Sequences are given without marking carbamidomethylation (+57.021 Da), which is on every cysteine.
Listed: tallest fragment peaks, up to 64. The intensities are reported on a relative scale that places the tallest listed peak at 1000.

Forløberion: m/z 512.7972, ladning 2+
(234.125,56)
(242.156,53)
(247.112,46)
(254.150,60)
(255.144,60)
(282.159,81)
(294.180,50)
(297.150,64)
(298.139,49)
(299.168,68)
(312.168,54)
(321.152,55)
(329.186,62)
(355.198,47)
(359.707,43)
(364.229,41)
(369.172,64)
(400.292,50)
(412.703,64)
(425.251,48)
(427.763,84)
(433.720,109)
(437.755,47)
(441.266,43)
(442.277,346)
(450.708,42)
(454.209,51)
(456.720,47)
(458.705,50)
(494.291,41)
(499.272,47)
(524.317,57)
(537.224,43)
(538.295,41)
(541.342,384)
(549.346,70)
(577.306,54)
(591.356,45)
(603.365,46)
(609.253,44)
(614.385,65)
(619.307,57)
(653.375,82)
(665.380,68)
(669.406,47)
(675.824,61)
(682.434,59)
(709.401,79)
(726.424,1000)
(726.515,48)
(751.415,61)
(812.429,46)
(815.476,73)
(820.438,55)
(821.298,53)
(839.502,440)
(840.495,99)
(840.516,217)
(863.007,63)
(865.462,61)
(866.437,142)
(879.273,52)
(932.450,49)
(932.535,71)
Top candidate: GQLGQVLGPR (prob. 0.99)
Precursor mass error: -2.6 ppm
Cleavages seen: 5 of 9
Source protein: Large ribosomal subunit protein uL1 (rplA, P0A7L2)
Protein positions: 125-134
Species: Escherichia coli
Precursor neutral mass: 1023.580 Da
Order not shown by the fragments: G1-Q2, L7-R10
Identified fragments: 255.144: y2-NH3; 299.168: b3; 312.168: y3-NH3; 355.198: y7-NH3++; 425.251: y4-NH3; 442.277: y4; 524.317: y5-NH3; 541.342: y5; 669.406: y6; 709.401: y7-NH3; 726.424: y7; 839.502: y8

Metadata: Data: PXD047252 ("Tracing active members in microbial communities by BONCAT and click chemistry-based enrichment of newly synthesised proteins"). Species in the dataset: Saccharomyces cerevisiae and Escherichia coli str. K-12 substr. W3110. Recorded for this sample: extract: newly synthesised protein eluate (amino acid-blocked streptavidin beads). Digestion of the proteins employed trypsin. The spectra were recorded on Bruker Daltonics timsTOF series.